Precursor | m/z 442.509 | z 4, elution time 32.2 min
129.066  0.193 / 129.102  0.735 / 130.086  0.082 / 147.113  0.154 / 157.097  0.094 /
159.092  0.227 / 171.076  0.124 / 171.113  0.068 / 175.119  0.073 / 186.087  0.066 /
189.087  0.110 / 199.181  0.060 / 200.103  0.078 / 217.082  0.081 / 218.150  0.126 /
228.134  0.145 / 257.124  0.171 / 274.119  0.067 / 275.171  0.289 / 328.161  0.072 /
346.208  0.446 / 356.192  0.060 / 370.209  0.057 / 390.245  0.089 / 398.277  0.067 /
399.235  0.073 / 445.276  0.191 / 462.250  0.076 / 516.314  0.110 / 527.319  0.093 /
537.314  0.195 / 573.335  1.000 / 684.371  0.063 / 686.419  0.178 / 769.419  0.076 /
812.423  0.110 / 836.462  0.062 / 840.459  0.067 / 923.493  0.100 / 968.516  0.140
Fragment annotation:
129.066,internal GA
129.102,a2
130.086,y1-17
147.113,y1
157.097,b2
171.113,internal LG
186.087,internal GQ
200.103,internal AQ
218.150,y2
228.134,internal GAV
257.124,internal QGA
275.171,y3
346.208,y4
370.209,internal GAQI
398.277,b4
445.276,y5
516.314,y6
527.319,b5
573.335,y7
686.419,y8
769.419,b8
840.459,b9
968.516,b10
Matches:
1) GVKLEGQGAQILGAVAGAK, 99%
Modifications: none
Matched intensity: 74%
Measured neutral mass: 1766.007 Da
Apparently also in the isolation window: TDWSDAIFSKR, 3+, precursor 442.55. Ions: y1 175.119, b2 217.082, y3 390.245, y4 537.314, y7 836.462, y8 923.493

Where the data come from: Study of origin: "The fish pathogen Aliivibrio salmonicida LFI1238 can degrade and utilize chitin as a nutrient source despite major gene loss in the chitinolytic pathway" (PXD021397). Origin (species): Aliivibrio salmonicida LFI1238. Experimental condition: strain: LFI1238; medium: minimal medium with 1% beta-chitin as sole carbon source; time: mid-exponential phase. The digest was prepared with trypsin. Instrument = Q Exactive; fragmentation = HCD.